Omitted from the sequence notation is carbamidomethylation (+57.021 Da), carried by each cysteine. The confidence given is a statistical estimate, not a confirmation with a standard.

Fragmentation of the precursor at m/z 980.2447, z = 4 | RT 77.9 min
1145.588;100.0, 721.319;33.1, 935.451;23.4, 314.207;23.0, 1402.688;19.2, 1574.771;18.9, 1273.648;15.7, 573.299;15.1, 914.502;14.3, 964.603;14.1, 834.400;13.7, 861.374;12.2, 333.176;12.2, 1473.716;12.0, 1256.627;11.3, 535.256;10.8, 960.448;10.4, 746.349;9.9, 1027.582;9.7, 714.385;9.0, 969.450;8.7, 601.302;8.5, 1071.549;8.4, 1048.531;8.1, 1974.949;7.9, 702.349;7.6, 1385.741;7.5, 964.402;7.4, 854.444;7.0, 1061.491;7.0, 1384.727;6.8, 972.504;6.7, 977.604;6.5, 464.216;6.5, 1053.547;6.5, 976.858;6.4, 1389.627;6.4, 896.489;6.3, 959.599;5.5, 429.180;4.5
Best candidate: VLTPSTMLALGTQAPDFSLWDVTAEQPLTLGEAMGEK, probability 90%
Calculated monoisotopic mass: 3916.9478 Da
Error: +0.5 ppm
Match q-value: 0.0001
From protein: Sll1289 protein (sll1289, P73178)
Location: 2-38
Precursor neutral mass: 3916.950 Da
Residues the ladder does not order: V1-T3, P4-A9, G11-L19, W20-V22, G31-E32, G35-K37
Explained peaks: 1145.588 [y11] | 721.319 [y7] | 935.451 [y9] | 314.207 [b3] | 1402.688 [y13] | 1574.771 [y15] | 1273.648 [y12] | 573.299 [y11 2+] | 914.502 [b9] | 834.400 [y8] | 333.176 [y3] | 1473.716 [y14] | 1256.627 [y12-NH3] | 535.256 [y5] | 746.349 [int. PDFSLW] | 1027.582 [b10] | 601.302 [int. PSTMLA] | 1048.531 [y10] | 1974.949 [y18] | 464.216 [y4] | 896.489 [b9-H2O]

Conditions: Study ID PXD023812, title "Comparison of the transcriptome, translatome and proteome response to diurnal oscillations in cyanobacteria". This one is from Synechocystis sp. PCC 6803 substr. GT-I. Sample conditions: strain: PCC 6803 substrain GT-I; material: cells; medium: BG-11; setting: turbidostat photobioreactor, artificial day-night light regime, 7% CO2. Enzymatic digestion was performed using trypsin. Instrument and fragmentation method: Q Exactive HF, HCD.